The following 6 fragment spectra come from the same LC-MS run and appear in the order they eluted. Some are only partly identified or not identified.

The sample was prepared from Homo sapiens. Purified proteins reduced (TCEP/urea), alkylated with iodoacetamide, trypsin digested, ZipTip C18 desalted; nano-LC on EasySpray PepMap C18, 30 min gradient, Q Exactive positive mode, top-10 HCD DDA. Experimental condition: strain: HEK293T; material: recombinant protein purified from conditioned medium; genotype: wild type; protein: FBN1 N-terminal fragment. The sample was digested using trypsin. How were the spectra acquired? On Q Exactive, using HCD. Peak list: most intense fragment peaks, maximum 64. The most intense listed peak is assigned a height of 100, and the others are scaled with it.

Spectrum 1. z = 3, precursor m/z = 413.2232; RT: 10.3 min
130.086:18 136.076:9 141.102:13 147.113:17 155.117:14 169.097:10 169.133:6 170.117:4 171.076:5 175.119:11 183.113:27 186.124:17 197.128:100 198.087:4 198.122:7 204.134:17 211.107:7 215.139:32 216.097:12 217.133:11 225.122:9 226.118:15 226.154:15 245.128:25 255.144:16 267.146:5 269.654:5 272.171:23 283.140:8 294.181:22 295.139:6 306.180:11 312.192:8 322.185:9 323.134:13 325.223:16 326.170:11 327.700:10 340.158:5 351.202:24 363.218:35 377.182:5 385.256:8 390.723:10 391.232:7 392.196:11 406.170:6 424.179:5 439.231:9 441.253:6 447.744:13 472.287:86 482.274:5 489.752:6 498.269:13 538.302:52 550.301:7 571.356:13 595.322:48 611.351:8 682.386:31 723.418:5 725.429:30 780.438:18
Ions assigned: 147.113 [y1 +K], 294.181 [y2 +F], 441.253 [y3 +F], 538.302 [y4 +P], 269.654 [y4 2+], 723.418 [y5 +K(cam)], 780.438 [y6 +G], 390.723 [y6 2+], 447.744 [y7 2+ +N], 498.269 [y8 2+ +T], 130.086 [y1-NH3], 439.231 [y7-NH3 2+], 489.752 [y8-NH3 2+], 225.122 [b2-H2O], 326.170 [b3-H2O], 215.139 [a2], 392.196 [internal PFF]
Peptide: EITNGK(cam)PFFK - 90%
Organism: Homo sapiens
Precursor neutral mass: 1236.648 Da

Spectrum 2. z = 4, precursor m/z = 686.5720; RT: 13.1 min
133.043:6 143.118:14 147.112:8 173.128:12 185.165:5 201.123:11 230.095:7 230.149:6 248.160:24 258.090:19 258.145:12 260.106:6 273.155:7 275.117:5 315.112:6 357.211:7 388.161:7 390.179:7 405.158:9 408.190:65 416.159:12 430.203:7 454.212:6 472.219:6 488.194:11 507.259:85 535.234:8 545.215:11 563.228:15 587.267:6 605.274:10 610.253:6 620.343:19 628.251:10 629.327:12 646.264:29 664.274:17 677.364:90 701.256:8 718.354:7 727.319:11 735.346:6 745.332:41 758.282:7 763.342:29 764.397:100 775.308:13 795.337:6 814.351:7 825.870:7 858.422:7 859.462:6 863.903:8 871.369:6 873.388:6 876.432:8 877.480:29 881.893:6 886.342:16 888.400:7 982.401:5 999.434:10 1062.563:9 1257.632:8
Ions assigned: 147.112 [y1 +K], 248.160 [y2 +T], 408.190 [y3 +C(cam)], 507.259 [y4 +V], 620.343 [y5 +I], 677.364 [y6 +G], 416.159 [b4], 563.228 [b5 +F], 664.274 [b6 +T], 230.149 [y2-H2O], 390.179 [y3-H2O], 545.215 [b5-H2O], 646.264 [b6-H2O], 775.308 [b7-NH3], 873.388 [b8-H2O], 388.161 [a4], 535.234 [a5], 230.095 [internal PC(cam)-CO], 258.090 [internal PC(cam)], 260.106 [internal QM], 315.112 [internal GPC(cam)], 405.158 [internal PC(cam)F], 488.194 [internal NNQM], 133.043 [imm C(cam)]
Peptide: TGPC(cam)FTQVNNQMC(cam)QGQLTGIVC(cam)TK at M+1 - 80%
Precursor neutral mass: 2742.259 Da (M+1 peak)

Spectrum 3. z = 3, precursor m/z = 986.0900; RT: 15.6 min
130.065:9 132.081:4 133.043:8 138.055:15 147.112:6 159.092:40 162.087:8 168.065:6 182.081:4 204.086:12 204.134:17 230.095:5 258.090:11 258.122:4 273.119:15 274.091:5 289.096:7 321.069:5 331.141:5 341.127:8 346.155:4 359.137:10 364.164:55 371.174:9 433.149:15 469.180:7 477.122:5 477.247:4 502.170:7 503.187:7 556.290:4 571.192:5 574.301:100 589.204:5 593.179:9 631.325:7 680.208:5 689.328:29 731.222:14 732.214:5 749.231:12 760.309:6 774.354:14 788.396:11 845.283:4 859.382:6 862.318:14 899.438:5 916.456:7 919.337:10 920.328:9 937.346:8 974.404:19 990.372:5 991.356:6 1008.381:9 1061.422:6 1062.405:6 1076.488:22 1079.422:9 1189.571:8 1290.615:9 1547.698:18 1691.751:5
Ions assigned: 147.112 [y1 +K], 204.134 [y2 +G], 364.164 [y3 +C(cam)], 477.247 [y4 +I], 574.301 [y5 +P], 689.328 [y6 +D], 788.396 [y7 +V], 916.456 [y8 +Q], 1076.488 [y9 +C(cam)], 1189.571 [y10 +L], 1290.615 [y11 +T], 1547.698 [y13 +PC(cam)], 774.354 [y13 2+], 1691.751 [y15 +GS], 273.119 [b2 +(cam)-SQ], 433.149 [b3 +C(cam)], 593.179 [b4 +C(cam)], 680.208 [b5 +S], 937.346 [b8 +SLG], 1008.381 [b9 +A], 1079.422 [b10 +A], 346.155 [y3-H2O], 749.231 [b6-H2O], 862.318 [b7-H2O], 919.337 [b8-H2O], 920.328 [b8-NH3], 990.372 [b9-H2O], 991.356 [b9-NH3], 1062.405 [b10-NH3], 230.095 [internal PC(cam)-CO], 258.090 [internal PC(cam)], 258.122 [internal AW], 289.096 [internal QC(cam)], 321.069 [internal C(cam)C(cam)], 331.141 [internal WGS], 341.127 [internal PC(cam)T-H2O], 359.137 [internal PC(cam)T], 371.174 [internal PIC(cam)], 503.187 [internal C(cam)QVD], 760.309 [internal PC(cam)TLC(cam)Q], 133.043 [imm C(cam)], 159.092 [imm W]
Peptide: (cam)-SQC(cam)C(cam)SSLGAAWGSPC(cam)TLC(cam)QVDPIC(cam)GK - 65%
Precursor neutral mass: 2955.248 Da

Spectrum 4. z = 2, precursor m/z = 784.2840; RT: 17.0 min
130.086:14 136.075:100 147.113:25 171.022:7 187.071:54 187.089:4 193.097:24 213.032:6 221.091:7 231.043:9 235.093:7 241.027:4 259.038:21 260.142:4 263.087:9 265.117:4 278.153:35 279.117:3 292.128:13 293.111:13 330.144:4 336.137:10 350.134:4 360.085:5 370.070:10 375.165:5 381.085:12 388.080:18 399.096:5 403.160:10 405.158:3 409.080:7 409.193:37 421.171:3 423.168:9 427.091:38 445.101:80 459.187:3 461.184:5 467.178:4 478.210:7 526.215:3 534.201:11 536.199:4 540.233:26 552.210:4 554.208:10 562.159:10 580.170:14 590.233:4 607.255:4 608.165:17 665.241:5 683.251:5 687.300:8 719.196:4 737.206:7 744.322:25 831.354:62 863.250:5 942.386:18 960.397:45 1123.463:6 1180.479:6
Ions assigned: 147.113 [y1 +K], 278.153 [y2 +M], 409.193 [y3 +M], 540.233 [y4 +M], 687.300 [y5 +F], 744.322 [y6 +G], 831.354 [y7 +S], 960.397 [y8 +E], 1123.463 [y9 +Y], 1180.479 [y10 +G], 259.038 [b2 +C(pyrocam)D], 388.080 [b3 +E], 445.101 [b4 +G], 608.165 [b5 +Y], 737.206 [b6 +E], 130.086 [y1-NH3], 260.142 [y2-H2O], 942.386 [y8-H2O], 241.027 [b2-H2O], 370.070 [b3-H2O], 427.091 [b4-H2O], 719.196 [b6-H2O], 863.250 [b8-H2O], 231.043 [a2], 360.085 [a3], 580.170 [a5], 187.071 [internal EG], 193.097 [internal GY-CO], 221.091 [internal GY], 235.093 [internal MM-CO], 263.087 [internal MM], 265.117 [internal YE-CO], 279.117 [internal FM], 292.128 [internal SGF], 293.111 [internal YE], 336.137 [internal GFM], 350.134 [internal EGY], 421.171 [internal ESGF], 423.168 [internal SGFM], 467.178 [internal GFMM], 136.075 [imm Y]
Peptide: C(pyrocam)DEGYESGFMMMK - 75%
Precursor neutral mass: 1566.553 Da

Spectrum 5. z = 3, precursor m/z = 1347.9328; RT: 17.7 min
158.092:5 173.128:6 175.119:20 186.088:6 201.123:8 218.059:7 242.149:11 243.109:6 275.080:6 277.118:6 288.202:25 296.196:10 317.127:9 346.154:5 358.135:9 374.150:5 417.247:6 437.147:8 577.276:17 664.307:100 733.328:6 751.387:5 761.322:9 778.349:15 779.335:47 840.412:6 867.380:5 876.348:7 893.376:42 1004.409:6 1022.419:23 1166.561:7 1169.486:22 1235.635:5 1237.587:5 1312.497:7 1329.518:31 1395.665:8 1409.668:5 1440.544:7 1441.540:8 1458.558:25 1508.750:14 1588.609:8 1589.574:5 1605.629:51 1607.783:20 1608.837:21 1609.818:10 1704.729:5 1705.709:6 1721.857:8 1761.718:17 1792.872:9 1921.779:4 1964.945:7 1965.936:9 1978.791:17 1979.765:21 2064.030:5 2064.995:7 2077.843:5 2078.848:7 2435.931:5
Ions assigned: 175.119 [y1 +R], 288.202 [y2 +I], 417.247 [y3 +E], 577.276 [y4 +C(cam)], 664.307 [y5 +S], 778.349 [y6 +N], 893.376 [y7 +N(deam)], 1022.419 [y8 +E], 1169.486 [y9 +F], 1329.518 [y10 +C(cam)], 1458.558 [y11 +E], 1605.629 [y12 +F], 1761.718 [y14 +GV], 2077.843 [y17 +VGC(cam)], 201.123 [b2 +LS], 1235.635 [b11], 1395.665 [b12 +C(cam)], 1508.750 [b13 +L], 1721.857 [b15 +VN], 1964.945 [b18 +AGD], 2064.030 [b19 +V], 158.092 [y1-NH3], 761.322 [y6-NH3], 876.348 [y7-NH3], 1004.409 [y8-H2O], 1312.497 [y10-NH3], 1440.544 [y11-H2O], 1441.540 [y11-NH3], 1588.609 [y12-NH3], 296.196 [b3-H2O], 840.412 [b8-NH3], 173.128 [a2], 186.088 [internal NA], 218.059 [internal GC(cam)], 242.149 [internal LQ], 243.109 [internal QN], 275.080 [internal GC(cam)G], 277.118 [internal FE], 317.127 [internal VGC(cam)], 358.135 [internal NAGD], 374.150 [internal VGC(cam)G], 437.147 [internal FEC(cam)], 1965.936 [b18 isotope], 2078.848 [y17 isotope]
Peptide: LSLQNTAEIQHC(cam)LVNAGDVGC(cam)GVFEC(cam)FEN(deam)NSC(cam)EIR - 80%; alternatively LSLQNTAEIQHC(cam)LVNAGDVGC(cam)GVFEC(cam)FENN(deam)SC(cam)EIR - 20%
Localization is not certain.
Organism: Homo sapiens
Precursor neutral mass: 4040.777 Da

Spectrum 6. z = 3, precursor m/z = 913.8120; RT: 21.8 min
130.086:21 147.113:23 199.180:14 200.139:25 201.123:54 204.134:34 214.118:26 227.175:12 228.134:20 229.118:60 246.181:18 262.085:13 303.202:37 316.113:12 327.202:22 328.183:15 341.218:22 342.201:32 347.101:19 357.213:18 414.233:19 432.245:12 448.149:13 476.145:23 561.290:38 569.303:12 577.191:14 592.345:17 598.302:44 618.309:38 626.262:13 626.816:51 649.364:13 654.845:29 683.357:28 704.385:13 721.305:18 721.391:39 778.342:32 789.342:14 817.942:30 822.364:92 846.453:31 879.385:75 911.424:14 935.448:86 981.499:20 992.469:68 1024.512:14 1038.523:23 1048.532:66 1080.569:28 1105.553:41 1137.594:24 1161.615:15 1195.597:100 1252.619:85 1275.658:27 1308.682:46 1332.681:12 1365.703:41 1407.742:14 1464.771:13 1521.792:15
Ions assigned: no assignments
Peptide: no confident match
Precursor neutral mass: 2738.414 Da